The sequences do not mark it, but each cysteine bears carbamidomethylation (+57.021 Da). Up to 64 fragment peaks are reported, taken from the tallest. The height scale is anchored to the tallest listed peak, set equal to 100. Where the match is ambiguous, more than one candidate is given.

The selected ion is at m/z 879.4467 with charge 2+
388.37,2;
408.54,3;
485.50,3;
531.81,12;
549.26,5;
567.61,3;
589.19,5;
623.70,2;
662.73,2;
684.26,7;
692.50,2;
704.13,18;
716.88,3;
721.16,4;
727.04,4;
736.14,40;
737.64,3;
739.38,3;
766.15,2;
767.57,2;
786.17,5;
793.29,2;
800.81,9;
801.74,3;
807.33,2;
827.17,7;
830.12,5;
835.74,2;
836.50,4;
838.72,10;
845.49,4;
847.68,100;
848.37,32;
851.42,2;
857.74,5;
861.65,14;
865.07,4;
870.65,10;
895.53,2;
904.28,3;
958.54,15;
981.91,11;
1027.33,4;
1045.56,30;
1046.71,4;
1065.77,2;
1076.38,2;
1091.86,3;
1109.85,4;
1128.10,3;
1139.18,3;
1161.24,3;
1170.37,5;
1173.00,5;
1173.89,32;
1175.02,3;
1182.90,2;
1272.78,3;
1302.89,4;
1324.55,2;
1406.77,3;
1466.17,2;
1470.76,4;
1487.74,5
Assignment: SSLPTVKSPM[Oxidation]AGTFYR
Probability: 99%
PTMs: oxidation on M10 | Elemental formula: C78H124N20O24S | Theoretical neutral mass: 1756.8818 Da | Precursor error: -1.7 ppm | Bonds covered: 8 of 15
Peak labels:
* 736.14 = y13(2+)
* 1173.89 = y10
* 1045.56 = y9
* 958.54 = y8
* 861.65 = y7
* 870.65 = precursor-H2O(2+)
* 800.81 = b8
* 1173.00 = b12
* 1046.71 = y9 M+1
* 1272.78 = y11
* 485.50 = y3
* 801.74 = b8 M+1
* 567.61 = b6-H2O
* 1175.02 = y10 M+1

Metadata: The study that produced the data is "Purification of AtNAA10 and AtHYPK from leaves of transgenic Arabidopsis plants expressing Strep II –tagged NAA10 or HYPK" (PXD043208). Organism: Arabidopsis thaliana. Sample conditions: material: leaf; time: 6 weeks after germination; medium: soil, short-day; extract: Strep-Tactin XT affinity pull-down eluate. The protease used was trypsin. MS instrument: Q Exactive HF | fragmentation: CID. Fragment tolerance: 0.5 m/z.